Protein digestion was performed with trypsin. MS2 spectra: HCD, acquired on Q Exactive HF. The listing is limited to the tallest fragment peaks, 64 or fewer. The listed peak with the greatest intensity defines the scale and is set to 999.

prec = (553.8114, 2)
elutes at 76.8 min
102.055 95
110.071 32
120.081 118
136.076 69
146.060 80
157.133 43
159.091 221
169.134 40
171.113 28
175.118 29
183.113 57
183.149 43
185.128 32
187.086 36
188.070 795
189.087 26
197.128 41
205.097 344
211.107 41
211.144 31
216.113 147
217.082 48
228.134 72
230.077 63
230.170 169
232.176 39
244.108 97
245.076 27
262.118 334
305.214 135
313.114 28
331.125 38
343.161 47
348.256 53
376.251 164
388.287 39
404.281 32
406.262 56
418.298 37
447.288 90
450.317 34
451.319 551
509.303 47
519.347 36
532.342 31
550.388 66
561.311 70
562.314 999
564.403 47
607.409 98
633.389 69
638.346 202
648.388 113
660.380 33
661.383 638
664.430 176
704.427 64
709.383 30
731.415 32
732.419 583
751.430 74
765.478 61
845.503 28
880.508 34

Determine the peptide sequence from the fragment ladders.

The precursor's neutral mass is 1105.608 Da, given m/z 553.8114 and charge 2+.

b ladder (N-terminus first), start = proton (1.007):
b1 376.251: +375.244 = A with the terminal +304.21
b2 447.288: +71.037 = A
b3 562.314: +115.026 = D
b4 661.383: +99.069 = V
b5 732.419: +71.036 = A
b6 845.503: +113.084 = L/I
From the final b ion to the full peptide (MH+, water subtracted): 243.10 = possibly D + Q, or E + N, or G + W

What the steps support is [TMTpro]-AADVAL{243.10}; they leave the rest open. L = Leu or Ile.

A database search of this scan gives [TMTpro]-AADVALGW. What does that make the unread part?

- GW: calculated 243.101, observed 243.10
Peptide mass: 1105.609 Da (calculated).

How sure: secure
Interpreted peaks: 157.13 internal AL-CO, 159.09 W immonium, 171.11 internal VA, 185.13 internal AL, 187.09 y1-H2O, 205.10 y1, 244.11 y2-H2O, 262.12 y2, 305.21 cleaved tag, 348.26 a1, 376.25 b1, 447.29 b2, 562.31 b3, 633.39 a4, 661.38 b4, 704.43 a5, 732.42 b5, 845.50 b6